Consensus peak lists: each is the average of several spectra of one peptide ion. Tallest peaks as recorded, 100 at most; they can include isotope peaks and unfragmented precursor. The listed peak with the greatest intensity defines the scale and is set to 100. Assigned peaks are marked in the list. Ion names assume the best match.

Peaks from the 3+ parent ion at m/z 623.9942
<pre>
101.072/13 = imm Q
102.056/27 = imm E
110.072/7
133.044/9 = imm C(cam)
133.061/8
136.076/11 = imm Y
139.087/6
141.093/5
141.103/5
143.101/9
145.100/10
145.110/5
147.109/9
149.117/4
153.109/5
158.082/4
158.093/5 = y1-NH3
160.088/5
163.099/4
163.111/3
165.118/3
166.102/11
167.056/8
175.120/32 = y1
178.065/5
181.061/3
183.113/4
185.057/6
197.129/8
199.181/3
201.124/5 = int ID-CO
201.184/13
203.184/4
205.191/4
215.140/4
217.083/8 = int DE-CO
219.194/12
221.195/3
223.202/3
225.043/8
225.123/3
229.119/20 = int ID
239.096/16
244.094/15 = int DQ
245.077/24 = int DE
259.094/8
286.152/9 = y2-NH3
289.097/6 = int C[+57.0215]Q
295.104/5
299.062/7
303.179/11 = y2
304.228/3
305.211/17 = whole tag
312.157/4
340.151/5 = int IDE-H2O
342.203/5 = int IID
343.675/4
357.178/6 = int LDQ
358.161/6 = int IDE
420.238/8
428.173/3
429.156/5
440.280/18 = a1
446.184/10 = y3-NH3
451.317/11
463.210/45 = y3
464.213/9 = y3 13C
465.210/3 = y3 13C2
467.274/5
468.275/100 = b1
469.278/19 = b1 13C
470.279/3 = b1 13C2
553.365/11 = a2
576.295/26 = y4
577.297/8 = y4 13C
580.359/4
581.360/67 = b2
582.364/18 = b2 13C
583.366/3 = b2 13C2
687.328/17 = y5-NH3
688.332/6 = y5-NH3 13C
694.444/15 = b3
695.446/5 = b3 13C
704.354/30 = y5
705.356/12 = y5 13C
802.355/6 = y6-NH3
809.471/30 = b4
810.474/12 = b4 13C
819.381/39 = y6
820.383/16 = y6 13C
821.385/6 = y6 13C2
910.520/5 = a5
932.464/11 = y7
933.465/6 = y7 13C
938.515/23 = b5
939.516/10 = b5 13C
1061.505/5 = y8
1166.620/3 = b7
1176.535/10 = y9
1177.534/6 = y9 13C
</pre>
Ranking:
  [+304.2054]-YIIDELDQIC[+57.0215]QR 99%
Modified residues: an iTRAQ 8-plex tag on the N-terminus and carbamidomethylation on C10; Formula: C74[13C]7H132N21[15N]O26S; Theoretical neutral mass: 1868.9609 Da; Intensity explained: 75%; Source protein: UPF0325 protein YaeH (yaeH, P62768); Residues: 78-89; Taxon: Escherichia coli; Residues the ladder does not order: none

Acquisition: The sample analysed here came from Escherichia coli. The technique used to fragment the peptides was HCD.